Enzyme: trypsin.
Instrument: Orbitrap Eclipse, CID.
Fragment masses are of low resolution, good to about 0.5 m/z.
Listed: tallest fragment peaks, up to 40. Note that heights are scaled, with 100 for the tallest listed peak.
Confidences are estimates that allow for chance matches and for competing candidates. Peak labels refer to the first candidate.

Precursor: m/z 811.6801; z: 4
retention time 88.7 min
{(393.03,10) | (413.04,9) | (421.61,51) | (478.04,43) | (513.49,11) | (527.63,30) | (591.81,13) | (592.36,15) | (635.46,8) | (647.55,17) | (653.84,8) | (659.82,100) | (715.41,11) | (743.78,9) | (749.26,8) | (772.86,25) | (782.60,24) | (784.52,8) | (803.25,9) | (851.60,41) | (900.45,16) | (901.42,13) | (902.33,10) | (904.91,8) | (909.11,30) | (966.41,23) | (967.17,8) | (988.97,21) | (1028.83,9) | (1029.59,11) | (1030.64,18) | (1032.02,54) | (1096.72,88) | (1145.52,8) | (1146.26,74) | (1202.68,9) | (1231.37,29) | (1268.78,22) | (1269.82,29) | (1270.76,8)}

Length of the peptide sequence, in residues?
Length: 23 residues.

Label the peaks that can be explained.
900.45 [y7], 1268.78 [y11], 966.41 [y14(2+) +DDK[TMTpro]], 1032.02 [y15(2+) +M], 1145.52 [y17(2+) +VE], 904.91 [y21(3+)], 647.55 [b3 +[TMTpro]-VEN], 784.52 [b4 +H], 393.03 [b4(2+)], 421.61 [b5(2+) +G], 478.04 [b6(2+) +L], 527.63 [b7(2+) +V], 591.81 [b8(2+) +E], 772.86 [b11(2+) +MDD], 988.97 [b12(2+) +K[TMTpro]], 659.82 [b12(3+)], 749.26 [b15(3+) +PTA]

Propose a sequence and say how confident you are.
1. [TMTpro]-VENHGLVEMDDK[TMTpro]PTAVYTISNFR (99%)

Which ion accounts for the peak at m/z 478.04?
m/z 478.04, ion b6(2+), the first 6 residues (VENHGL), charge 2+.